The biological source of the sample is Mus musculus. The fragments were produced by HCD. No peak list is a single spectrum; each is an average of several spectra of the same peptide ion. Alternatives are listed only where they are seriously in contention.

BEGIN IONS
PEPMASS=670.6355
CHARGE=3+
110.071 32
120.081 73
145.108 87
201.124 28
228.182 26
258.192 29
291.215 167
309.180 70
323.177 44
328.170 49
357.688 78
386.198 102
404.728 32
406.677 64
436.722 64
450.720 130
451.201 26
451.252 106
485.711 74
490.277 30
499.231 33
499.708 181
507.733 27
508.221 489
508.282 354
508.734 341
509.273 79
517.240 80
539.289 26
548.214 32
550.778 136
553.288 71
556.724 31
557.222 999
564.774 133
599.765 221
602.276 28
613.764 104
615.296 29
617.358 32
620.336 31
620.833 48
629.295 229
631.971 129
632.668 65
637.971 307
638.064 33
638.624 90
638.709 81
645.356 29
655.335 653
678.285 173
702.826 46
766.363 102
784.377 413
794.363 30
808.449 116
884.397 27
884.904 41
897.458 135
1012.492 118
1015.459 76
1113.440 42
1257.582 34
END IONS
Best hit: [iTRAQ4plex]-IYSHS[Phospho]GEDIEFGC[Carbamidomethyl]K[iTRAQ4plex]
P(correct): 0.65
Close rivals: [iTRAQ4plex]-IYS[Phospho]HSGEDIEFGC[Carbamidomethyl]K[iTRAQ4plex] (prob. 0.35)
Localization is not certain.
Protein match: Complement factor H (Cfh, P06909) | Protein's organism: Mus musculus
Peak assignments (best match):
- 110.071: immonium H
- 120.081: immonium F
- 145.108: intact tag
- 258.192: b1
- 291.215: y1
- 323.177: b4++
- 328.170: y4++
- 357.688: b5-H3PO4++
- 386.198: b6-H3PO4++
- 406.677: b5++
- 450.720: b7-H3PO4++
- 451.252: y2
- 490.277: b3-H2O
- 499.708: b7++
- 508.282: b3
- 548.214: b8-H2O++
- 557.222: b8++
- 564.774: b9-H3PO4++
- 613.764: b9++
- 617.358: a4
- 629.295: b10-H3PO4++
- 637.971: prec-H3PO4+++
- 645.356: b4
- 655.335: y4
- 678.285: b10++
- 702.826: b11-H3PO4++
- 766.363: y5-H2O
- 784.377: y5
- 897.458: y6
- 1012.492: y7
- 1015.459: b8-H3PO4
- 1113.440: b8
- 1257.582: b10-H3PO4